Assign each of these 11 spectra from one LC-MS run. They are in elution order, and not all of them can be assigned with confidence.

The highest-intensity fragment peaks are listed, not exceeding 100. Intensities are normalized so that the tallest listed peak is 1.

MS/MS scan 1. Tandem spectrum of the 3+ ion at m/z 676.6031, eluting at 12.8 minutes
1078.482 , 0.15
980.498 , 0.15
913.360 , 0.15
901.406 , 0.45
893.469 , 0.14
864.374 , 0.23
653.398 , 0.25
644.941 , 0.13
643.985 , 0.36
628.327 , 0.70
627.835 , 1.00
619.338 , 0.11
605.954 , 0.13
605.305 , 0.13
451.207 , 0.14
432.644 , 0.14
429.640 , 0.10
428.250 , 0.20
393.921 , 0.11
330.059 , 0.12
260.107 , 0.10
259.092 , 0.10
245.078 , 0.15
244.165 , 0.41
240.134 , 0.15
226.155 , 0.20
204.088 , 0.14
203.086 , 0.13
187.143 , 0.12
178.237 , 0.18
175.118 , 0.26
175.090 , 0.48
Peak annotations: 175.09 (a2); 203.09 (b2); 226.16 (y2-H2O); 244.17 (y2); 260.11 (b3); 428.25 (y4); 653.40 (y6); 864.37 (y18-H3PO4++); 913.36 (y18++); 1078.48 (y11)
Assignment: AMGDEDSDESGGGS(ph)PKPSPK
Est. probability: 85%
Alternative assignments: something else (15%)
Calculated monoisotopic mass: 2026.7827 Da; Cleavages seen: 6 of 19; Species: Mus musculus

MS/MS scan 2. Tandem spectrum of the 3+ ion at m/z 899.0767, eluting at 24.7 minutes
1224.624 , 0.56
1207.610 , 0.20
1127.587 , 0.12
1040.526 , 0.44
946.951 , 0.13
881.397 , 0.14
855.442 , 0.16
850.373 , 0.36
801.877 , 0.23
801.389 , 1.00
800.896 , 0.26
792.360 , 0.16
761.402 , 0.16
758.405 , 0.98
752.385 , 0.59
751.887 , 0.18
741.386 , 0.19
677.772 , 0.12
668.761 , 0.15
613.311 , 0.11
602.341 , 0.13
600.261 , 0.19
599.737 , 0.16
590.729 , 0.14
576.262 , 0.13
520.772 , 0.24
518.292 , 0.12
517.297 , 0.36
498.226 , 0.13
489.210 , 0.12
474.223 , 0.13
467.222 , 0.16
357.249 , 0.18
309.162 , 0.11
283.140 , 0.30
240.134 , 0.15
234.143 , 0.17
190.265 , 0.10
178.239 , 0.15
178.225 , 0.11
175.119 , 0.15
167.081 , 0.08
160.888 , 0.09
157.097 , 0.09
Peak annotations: 234.14 (y2); 283.14 (int. PGQ); 467.22 (int. PSPGQ); 474.22 (b5); 517.30 (y5); 520.77 (y11++); 590.73 (b13-H2O++); 599.74 (b13++); 600.26 (b7-H3PO4); 677.77 (b15-H2O++); 741.39 (y8-NH3); 758.41 (y8); 1040.53 (y11); 1127.59 (y12); 1207.61 (y13-NH3); 1224.62 (y13)
Assignment: GAHAHS(ph)GPTSAGSSSVPSPGQPGSPSVSK
Est. probability: 30%
Alternative assignments: GAHAHSGPTSAGS(ph)SSVPSPGQPGSPSVSK (15%); GAHAHSGPTS(ph)AGSSSVPSPGQPGSPSVSK (15%); GAHAHSGPTSAGSSS(ph)VPSPGQPGSPSVSK (10%); something else (30%)
Localization is not certain.

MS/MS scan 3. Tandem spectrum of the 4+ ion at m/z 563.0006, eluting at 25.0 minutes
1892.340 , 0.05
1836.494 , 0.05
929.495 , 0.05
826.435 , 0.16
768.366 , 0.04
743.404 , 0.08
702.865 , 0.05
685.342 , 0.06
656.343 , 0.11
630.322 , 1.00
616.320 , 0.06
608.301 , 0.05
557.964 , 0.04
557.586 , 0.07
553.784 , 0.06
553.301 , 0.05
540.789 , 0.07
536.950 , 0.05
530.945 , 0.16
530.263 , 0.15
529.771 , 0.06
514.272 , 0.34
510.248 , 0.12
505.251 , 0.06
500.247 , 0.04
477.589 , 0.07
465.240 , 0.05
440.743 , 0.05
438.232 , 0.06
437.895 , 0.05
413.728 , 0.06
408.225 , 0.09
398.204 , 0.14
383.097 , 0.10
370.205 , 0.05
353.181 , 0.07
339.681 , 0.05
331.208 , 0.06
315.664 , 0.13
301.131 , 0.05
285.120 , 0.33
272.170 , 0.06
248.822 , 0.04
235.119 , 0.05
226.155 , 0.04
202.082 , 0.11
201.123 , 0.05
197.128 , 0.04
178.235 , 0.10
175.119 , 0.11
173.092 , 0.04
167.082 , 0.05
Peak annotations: 175.12 (y1); 235.12 (b2); 272.17 (y2); 408.23 (y7++); 437.90 (y13+++); 438.23 (y13+++ 13C); 465.24 (y9++); 529.77 (y10++); 656.34 (y13++); 929.50 (y9)
Assignment: HPS(ph)S(ph)QLAGPGVEGGEGTQKPR
Est. probability: 90%
Alternative assignments: none
Calculated monoisotopic mass: 2247.9675 Da; Cleavages seen: 7 of 20; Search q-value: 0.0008; Species: Mus musculus

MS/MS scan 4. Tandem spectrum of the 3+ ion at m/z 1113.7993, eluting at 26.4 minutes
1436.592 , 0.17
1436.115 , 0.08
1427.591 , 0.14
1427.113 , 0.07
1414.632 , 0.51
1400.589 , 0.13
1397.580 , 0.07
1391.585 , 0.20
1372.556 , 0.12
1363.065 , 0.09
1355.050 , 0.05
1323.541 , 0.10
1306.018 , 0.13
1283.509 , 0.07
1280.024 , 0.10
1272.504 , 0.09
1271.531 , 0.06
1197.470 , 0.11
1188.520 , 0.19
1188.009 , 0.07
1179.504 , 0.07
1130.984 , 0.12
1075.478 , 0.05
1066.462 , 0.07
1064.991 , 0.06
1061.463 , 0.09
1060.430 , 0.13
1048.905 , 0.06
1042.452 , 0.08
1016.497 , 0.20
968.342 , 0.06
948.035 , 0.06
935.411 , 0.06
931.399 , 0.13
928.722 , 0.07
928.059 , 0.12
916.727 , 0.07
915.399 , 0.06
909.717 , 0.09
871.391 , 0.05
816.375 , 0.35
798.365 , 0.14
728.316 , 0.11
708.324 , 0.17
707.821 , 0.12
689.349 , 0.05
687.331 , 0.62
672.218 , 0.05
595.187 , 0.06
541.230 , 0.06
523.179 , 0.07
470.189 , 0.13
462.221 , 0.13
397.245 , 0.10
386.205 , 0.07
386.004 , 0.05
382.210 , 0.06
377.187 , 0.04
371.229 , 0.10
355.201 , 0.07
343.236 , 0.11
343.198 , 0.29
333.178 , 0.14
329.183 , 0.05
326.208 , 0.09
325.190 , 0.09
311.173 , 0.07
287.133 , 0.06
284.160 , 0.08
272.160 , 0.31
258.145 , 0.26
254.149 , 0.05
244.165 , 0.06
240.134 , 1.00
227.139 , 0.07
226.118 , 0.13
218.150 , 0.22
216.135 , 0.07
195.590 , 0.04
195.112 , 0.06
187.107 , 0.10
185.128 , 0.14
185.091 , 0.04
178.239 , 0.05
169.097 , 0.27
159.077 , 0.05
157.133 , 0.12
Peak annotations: 157.13 (int. AL-CO); 159.08 (int. SA); 169.10 (b2-H2O); 185.09 (int. PS); 185.13 (int. AL); 187.11 (b2); 216.14 (int. SK); 218.15 (y2); 226.12 (int. PQ); 240.13 (b3-H2O); 254.15 (int. SAL-H2O); 258.15 (b3); 272.16 (int. SAL); 287.13 (y5-NH3++); 333.18 (y3); 343.20 (int. SALA); 343.24 (a4); 355.20 (int. KPE); 371.23 (b4); 462.22 (y4); 470.19 (int. DEPQ); 687.33 (y6); 707.82 (y12++); 708.32 (y12++ 13C); 798.37 (y7-H2O); 816.38 (y7); 871.39 (y15-NH3++); 931.40 (y8); 935.41 (y16-H2O++); 1179.50 (y20-NH3++); 1188.01 (y20++); 1188.52 (y20++ 13C); 1280.02 (y22-H3PO4++); 1323.54 (y23-H3PO4++); 1400.59 (y25-H3PO4++); 1414.63 (y12); 1436.12 (y26-H3PO4++)
Assignment: VSALAGPSS(ph)DDENEEESKPEKEDEPQEDAK
Est. probability: 60%
Alternative assignments: VSALAGPSSDDENEEES(ph)KPEKEDEPQEDAK (20%); VSALAGPS(ph)SDDENEEESKPEKEDEPQEDAK (20%)
Localization is not certain.
Species: Mus musculus

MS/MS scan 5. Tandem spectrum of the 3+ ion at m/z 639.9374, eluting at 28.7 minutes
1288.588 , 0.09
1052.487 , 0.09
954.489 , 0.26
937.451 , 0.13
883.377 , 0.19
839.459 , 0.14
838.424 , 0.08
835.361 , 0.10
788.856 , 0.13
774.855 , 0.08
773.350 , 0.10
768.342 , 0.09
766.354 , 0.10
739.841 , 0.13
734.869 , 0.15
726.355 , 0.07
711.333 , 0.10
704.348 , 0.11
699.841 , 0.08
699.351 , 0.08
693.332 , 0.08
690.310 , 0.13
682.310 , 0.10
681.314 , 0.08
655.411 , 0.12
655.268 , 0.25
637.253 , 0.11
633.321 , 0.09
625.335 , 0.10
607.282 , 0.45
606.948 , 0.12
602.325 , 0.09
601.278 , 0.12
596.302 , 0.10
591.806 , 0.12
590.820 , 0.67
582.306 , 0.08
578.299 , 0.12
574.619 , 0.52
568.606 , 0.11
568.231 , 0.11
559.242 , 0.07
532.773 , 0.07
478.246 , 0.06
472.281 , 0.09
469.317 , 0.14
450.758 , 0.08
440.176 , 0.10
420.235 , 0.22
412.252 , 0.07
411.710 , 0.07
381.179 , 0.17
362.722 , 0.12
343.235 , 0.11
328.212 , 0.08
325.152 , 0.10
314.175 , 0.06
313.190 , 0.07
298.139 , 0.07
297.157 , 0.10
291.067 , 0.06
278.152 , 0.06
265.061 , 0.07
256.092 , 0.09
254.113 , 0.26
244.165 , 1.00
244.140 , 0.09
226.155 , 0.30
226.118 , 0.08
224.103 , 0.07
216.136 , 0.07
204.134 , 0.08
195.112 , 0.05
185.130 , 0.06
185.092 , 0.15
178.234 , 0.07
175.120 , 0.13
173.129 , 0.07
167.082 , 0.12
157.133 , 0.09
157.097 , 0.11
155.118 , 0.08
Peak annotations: 157.10 (int. PS-CO); 167.08 (b2-H3PO4); 185.09 (int. PS); 216.14 (int. SK); 226.16 (y2-H2O); 244.17 (y2); 254.11 (b3-H3PO4); 265.06 (b2); 313.19 (int. PSK); 325.15 (b4-H3PO4); 328.21 (y6++); 343.24 (y3); 362.72 (y7-H3PO4++); 411.71 (y7++); 420.24 (y8-H3PO4++); 440.18 (b5-H3PO4); 568.23 (b6-H3PO4); 607.28 (prec-H3PO4+++); 655.27 (b7-H3PO4); 655.41 (y6); 682.31 (y12-NH3++); 699.35 (y13-H3PO4++); 734.87 (y14-H3PO4++); 768.34 (b8-H3PO4); 774.86 (y14-H2O++); 839.46 (y8-H3PO4); 883.38 (b9-H3PO4); 937.45 (y8); 954.49 (y9-H3PO4); 1052.49 (y9)
Assignment: S(ph)PSADQSLDDS(ph)PSKVPK
Est. probability: 90%
Alternative assignments: SPS(ph)ADQSLDDS(ph)PSKVPK (10%)
Localization is not certain.
Calculated monoisotopic mass: 1916.7806 Da; Cleavages seen: 7 of 16; Species: Mus musculus

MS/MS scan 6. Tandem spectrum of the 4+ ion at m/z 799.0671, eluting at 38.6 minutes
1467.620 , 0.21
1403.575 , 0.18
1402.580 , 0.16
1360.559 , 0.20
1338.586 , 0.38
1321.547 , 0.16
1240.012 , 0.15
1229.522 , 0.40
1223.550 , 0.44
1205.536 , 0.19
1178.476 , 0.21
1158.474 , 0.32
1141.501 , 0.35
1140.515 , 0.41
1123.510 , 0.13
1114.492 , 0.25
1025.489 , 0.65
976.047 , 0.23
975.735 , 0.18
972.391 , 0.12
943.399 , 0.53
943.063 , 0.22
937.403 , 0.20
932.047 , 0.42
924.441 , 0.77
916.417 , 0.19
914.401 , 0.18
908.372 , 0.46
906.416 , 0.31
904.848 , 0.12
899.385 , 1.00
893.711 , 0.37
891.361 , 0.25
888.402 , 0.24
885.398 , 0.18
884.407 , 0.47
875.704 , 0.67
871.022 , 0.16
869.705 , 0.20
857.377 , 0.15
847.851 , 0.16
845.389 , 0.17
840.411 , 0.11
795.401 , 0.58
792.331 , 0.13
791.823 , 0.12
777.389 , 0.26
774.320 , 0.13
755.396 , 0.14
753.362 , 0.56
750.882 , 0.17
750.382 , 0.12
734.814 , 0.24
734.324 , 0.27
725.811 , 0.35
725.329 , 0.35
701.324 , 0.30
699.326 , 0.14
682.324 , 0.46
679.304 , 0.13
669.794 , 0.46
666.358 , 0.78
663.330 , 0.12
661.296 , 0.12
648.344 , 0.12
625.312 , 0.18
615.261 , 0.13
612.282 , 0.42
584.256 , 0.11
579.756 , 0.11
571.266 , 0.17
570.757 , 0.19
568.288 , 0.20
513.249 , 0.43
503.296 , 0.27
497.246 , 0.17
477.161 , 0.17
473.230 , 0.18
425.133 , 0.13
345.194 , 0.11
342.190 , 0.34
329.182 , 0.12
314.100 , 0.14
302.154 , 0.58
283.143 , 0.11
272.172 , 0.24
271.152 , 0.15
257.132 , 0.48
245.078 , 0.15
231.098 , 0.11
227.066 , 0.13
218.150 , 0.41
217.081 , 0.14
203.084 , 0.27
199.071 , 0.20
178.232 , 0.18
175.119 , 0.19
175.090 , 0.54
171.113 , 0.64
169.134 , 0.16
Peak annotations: 171.11 (b2); 218.15 (y2); 271.15 (int. GGR); 302.15 (b3); 329.18 (y3-H2O); 342.19 (int. AGGR); 503.30 (y4); 513.25 (y8++); 570.76 (y9++); 612.28 (y10-H3PO4++); 648.34 (y5-H2O); 666.36 (y5); 669.79 (y11-H3PO4++); 734.32 (y12-H3PO4++); 777.39 (y6-H2O); 791.82 (y13-H3PO4++); 792.33 (y13-H3PO4++ 13C); 795.40 (y6); 924.44 (y7); 1025.49 (y8); 1140.52 (y9); 1223.55 (y10-H3PO4); 1338.59 (y11-H3PO4); 1467.62 (y12-H3PO4)
Assignment: GLMAGGRPEGQYS(ph)EDEDT(ph)DTEEYREAK
Est. probability: 85%
Alternative assignments: GLMAGGRPEGQY(ph)SEDEDT(ph)DTEEYREAK (15%)
Localization is not certain.
Calculated monoisotopic mass: 3192.2268 Da; Cleavages seen: 9 of 26; Species: Mus musculus

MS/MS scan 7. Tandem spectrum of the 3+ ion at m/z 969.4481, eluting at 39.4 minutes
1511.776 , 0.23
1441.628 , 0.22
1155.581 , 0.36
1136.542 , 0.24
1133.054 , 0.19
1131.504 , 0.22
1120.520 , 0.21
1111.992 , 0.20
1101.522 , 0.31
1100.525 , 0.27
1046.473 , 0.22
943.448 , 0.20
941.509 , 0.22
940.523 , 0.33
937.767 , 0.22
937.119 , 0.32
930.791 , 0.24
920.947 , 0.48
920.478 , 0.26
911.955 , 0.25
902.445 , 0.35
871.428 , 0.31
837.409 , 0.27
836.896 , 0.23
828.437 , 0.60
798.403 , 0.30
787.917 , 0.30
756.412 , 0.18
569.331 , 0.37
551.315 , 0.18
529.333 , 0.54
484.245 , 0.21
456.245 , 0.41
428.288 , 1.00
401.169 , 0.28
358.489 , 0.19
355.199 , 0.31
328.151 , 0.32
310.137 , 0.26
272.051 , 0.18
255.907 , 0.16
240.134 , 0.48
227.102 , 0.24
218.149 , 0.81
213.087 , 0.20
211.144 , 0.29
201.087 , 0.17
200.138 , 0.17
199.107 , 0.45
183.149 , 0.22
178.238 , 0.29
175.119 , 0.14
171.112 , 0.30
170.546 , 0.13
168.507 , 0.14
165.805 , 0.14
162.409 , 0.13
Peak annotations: 171.11 (a2); 183.15 (int. PI-CO); 199.11 (b2); 200.14 (y2-H2O); 211.14 (int. PI); 218.15 (y2); 227.10 (int. PE); 310.14 (b3-H2O); 328.15 (b3); 355.20 (int. PEK); 401.17 (int. PSDT); 428.29 (y4); 456.25 (b4); 529.33 (y5); 551.32 (b5-H2O); 569.33 (b5); 787.92 (y15-H3PO4++); 798.40 (b7); 828.44 (y8); 836.90 (y15++); 871.43 (y16-H3PO4++); 1046.47 (y19-NH3++); 1111.99 (y20++); 1120.52 (y21-H3PO4++); 1136.54 (b11-H3PO4); 1155.58 (y11)
Assignment: TPEKLDNTPAS(ph)PPRS(ph)PTEPSDTPIAK
Est. probability: 65%
Alternative assignments: TPEKLDNT(ph)PASPPRS(ph)PTEPSDTPIAK (30%)
Localization is not certain.
Species: Mus musculus

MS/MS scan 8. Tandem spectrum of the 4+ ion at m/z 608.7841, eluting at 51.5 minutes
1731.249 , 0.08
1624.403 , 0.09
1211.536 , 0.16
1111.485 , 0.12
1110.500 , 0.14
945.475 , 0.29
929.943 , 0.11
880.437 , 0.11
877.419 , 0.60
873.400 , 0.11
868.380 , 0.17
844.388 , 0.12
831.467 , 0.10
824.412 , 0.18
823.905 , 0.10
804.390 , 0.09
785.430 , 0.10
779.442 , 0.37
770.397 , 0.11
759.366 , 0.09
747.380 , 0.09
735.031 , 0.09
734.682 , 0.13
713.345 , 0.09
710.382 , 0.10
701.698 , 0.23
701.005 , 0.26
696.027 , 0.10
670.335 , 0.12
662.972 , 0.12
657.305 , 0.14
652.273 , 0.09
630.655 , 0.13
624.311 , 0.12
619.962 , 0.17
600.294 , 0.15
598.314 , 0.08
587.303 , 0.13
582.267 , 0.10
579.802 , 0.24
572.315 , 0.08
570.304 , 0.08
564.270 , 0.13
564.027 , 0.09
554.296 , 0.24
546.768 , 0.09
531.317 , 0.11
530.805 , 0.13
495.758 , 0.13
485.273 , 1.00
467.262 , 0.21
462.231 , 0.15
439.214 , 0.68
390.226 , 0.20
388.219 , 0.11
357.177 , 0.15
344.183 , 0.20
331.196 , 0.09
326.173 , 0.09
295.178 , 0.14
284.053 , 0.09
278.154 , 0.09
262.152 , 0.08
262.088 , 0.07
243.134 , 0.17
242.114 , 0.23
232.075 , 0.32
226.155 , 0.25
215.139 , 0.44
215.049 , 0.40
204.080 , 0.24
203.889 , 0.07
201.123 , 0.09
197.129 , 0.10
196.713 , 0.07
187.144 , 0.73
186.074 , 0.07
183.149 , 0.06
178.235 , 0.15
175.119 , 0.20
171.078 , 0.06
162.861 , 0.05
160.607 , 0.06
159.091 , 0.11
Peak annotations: 204.08 (a2); 232.08 (b2); 242.11 (int. PGS); 326.17 (int. TLE-H2O); 344.18 (int. TLE); 388.22 (y4); 390.23 (y8-H3PO4++); 439.21 (y8++); 467.26 (y5-H2O); 485.27 (y5); 495.76 (y9++); 554.30 (y6-H3PO4); 579.80 (y11++); 582.27 (y16+++); 619.96 (y17+++); 652.27 (y6); 662.97 (y18+++); 779.44 (y8-H3PO4); 823.91 (y16-H3PO4++); 824.41 (y16-H3PO4++ 13C); 844.39 (y15++); 877.42 (y8)
Assignment: AC(cam)TLELGPHQS(ph)PALPKS(ph)PPGSK
Est. probability: 98%
Alternative assignments: none
Calculated monoisotopic mass: 2431.1008 Da; Cleavages seen: 11 of 21; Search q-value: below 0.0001; Species: Mus musculus

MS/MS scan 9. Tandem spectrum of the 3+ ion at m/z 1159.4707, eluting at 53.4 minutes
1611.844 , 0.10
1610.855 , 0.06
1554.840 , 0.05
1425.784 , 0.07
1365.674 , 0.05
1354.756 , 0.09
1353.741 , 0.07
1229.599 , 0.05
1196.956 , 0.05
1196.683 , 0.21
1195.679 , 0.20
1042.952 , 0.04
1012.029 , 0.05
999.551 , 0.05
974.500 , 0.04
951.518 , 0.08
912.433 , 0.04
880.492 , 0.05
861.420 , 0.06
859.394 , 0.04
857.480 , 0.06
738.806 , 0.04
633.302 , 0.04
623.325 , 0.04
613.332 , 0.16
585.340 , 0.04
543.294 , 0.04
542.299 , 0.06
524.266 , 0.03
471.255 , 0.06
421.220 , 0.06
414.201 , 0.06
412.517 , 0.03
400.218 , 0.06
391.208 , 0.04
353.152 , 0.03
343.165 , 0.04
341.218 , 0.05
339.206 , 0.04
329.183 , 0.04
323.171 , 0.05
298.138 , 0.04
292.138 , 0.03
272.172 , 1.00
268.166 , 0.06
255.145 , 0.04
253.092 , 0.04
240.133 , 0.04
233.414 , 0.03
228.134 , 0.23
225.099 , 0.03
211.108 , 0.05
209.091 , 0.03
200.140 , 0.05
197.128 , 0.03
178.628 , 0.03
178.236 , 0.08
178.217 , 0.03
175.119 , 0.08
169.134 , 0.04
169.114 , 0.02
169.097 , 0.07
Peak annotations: 175.12 (y1); 200.14 (a2); 211.11 (b2-NH3); 228.13 (b2); 255.15 (y2-NH3); 272.17 (y2); 339.21 (int. QIP); 341.22 (b3); 623.33 (y5); 738.81 (y12++)
Assignment: VQIPVS(ph)HPDPEPVS(ph)DNEDDSYDEEVHDPR
Est. probability: 30%
Alternative assignments: VQIPVS(ph)HPDPEPVSDNEDDS(ph)YDEEVHDPR (15%); VQIPVSHPDPEPVS(ph)DNEDDS(ph)YDEEVHDPR (10%); VQIPVSHPDPEPVSDNEDDS(ph)Y(ph)DEEVHDPR (10%); something else (35%)
Localization is not certain.

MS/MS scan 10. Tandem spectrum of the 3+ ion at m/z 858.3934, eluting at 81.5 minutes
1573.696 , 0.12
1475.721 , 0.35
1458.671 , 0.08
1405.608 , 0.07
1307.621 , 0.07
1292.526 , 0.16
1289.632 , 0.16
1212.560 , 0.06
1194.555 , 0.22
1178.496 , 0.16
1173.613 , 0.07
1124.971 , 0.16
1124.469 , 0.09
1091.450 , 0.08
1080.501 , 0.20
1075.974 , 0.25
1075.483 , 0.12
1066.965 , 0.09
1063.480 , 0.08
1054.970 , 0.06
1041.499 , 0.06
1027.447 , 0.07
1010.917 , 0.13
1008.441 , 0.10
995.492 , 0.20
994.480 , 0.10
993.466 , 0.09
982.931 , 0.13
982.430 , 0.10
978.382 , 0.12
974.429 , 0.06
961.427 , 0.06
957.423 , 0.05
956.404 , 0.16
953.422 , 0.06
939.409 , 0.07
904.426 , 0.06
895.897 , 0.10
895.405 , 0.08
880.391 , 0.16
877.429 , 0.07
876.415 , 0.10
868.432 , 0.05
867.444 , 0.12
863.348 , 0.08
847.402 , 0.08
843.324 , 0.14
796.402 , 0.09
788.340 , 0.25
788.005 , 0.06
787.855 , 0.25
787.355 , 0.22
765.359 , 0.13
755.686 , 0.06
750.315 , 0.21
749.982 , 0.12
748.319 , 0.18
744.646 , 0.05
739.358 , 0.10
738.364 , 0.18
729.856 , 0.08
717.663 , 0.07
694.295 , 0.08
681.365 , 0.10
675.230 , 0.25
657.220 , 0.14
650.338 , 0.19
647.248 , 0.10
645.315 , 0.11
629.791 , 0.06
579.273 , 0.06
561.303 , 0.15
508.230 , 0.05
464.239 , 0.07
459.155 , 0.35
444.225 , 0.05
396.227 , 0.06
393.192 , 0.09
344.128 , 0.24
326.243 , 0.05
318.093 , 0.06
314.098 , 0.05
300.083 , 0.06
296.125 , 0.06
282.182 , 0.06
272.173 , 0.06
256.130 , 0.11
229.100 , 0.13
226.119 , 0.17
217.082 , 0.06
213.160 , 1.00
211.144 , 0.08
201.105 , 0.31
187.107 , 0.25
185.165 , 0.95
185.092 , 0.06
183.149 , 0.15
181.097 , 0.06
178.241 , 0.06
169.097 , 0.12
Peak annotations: 169.10 (y2-H2O); 183.15 (int. LP-CO); 185.17 (a2); 187.11 (y2); 201.11 (int. PM-CO); 211.14 (int. LP); 213.16 (b2); 217.08 (int. SE); 229.10 (int. PM); 256.13 (y3-H3PO4); 282.18 (int. PAL); 300.08 (int. DDS-H2O); 318.09 (int. DDS); 326.24 (b3); 344.13 (int. PMD); 393.19 (y4-H3PO4); 396.23 (int. PALN); 459.16 (int. PMDD); 650.34 (y6-H3PO4); 675.23 (int. PMDDSE); 694.30 (y12-H2O++); 738.36 (y14-H3PO4++); 748.32 (y6); 749.98 (y20+++); 750.32 (y20+++ 13C); 765.36 (y7-H3PO4); 787.36 (y14++); 787.86 (y14++ 13C); 863.35 (y7); 880.39 (y8-H3PO4); 895.41 (y16++); 961.43 (y18-H3PO4++); 978.38 (y8); 993.47 (y9-H3PO4); 1075.48 (y20-H3PO4++); 1080.50 (y10-H3PO4); 1091.45 (y9); 1124.47 (y20++); 1124.97 (y20++ 13C); 1178.50 (y10); 1194.56 (y11-H3PO4); 1292.53 (y11); 1307.62 (y12-H3PO4); 1405.61 (y12); 1475.72 (y14-H3PO4); 1573.70 (y14)
Assignment: LVLPMDDSEPALNSLDDTRHS(ph)PA
Est. probability: 95%
Alternative assignments: none
Calculated monoisotopic mass: 2572.1516 Da; Cleavages seen: 12 of 22; Species: Mus musculus

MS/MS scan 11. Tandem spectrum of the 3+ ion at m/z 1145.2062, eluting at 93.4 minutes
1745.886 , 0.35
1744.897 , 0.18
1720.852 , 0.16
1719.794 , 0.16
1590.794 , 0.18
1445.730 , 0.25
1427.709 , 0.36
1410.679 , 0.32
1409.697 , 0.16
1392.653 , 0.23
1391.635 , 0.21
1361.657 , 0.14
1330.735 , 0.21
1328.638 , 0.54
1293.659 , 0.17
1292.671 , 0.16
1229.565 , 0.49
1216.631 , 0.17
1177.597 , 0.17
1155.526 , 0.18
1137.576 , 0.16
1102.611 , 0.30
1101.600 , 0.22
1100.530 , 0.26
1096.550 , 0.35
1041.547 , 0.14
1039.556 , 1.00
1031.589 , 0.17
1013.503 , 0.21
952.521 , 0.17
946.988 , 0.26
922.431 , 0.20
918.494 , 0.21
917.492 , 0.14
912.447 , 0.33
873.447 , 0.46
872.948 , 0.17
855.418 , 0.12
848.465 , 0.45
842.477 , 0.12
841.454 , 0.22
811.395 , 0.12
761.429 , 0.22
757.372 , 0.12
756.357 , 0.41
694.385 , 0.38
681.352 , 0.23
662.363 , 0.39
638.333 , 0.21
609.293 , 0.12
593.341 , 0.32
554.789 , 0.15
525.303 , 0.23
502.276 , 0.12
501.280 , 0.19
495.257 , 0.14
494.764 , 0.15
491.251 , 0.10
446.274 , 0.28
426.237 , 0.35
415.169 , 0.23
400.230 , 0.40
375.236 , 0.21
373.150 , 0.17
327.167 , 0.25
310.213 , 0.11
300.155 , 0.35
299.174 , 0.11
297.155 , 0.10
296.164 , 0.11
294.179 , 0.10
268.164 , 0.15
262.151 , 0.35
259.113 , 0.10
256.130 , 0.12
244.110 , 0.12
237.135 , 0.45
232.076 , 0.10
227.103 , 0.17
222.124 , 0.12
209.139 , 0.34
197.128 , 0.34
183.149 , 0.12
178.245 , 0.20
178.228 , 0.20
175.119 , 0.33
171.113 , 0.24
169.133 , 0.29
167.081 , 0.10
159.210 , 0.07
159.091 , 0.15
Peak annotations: 175.12 (y1); 209.14 (a2); 237.14 (b2); 256.13 (int. PAS); 262.15 (y2); 268.16 (int. VPA); 310.21 (int. PVL); 327.17 (int. PASA); 375.24 (y3); 426.24 (int. PASAV); 446.27 (y4); 494.76 (b11-H2O++); 525.30 (int. PASAVV); 554.79 (y10-H3PO4++); 593.34 (y5); 662.36 (b7); 694.39 (y6); 761.43 (b8); 841.45 (y7); 848.47 (b9); 917.49 (b10-H2O); 1039.56 (y9); 1137.58 (b12); 1292.67 (y12-H3PO4); 1392.65 (b15-NH3); 1409.70 (b15)
Assignment: HVPASAVVSSAMNSAPVLGTS(ph)PSS(ph)PTFTFALSR
Est. probability: 55%
Alternative assignments: HVPASAVVSSAMNSAPVLGT(ph)SPSS(ph)PTFTFALSR (10%); HVPASAVVSSAMNSAPVLGTS(ph)PS(ph)SPTFTFALSR (10%); HVPASAVVSS(ph)AMNSAPVLGTSPSS(ph)PTFTFALSR (5%); something else (20%)
Localization is not certain.
Species: Mus musculus
Probable co-eluting peptide: WGEAGAEYVVESTGVFTTMEK, 2+, precursor 1146.03. Ions: 244.11 (b2); 373.15 (b3); 609.29 (y5); 756.36 (y6); 912.45 (y8); 1013.50 (y9); 1100.53 (y10); 1328.64 (y12); 1427.71 (y13)

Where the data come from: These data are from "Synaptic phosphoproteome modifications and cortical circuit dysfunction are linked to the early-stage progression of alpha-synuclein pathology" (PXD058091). Species: Mus musculus. Sample conditions: strain: C57; material: sensorimotor cortex homogenate; treatment: monomeric alpha-synuclein (control); time: 3 months post-injection; extract: phosphopeptide enrichment (PolyMAC). The protease here was trypsin. Fragmentation by HCD; spectra measured on Orbitrap Fusion Lumos.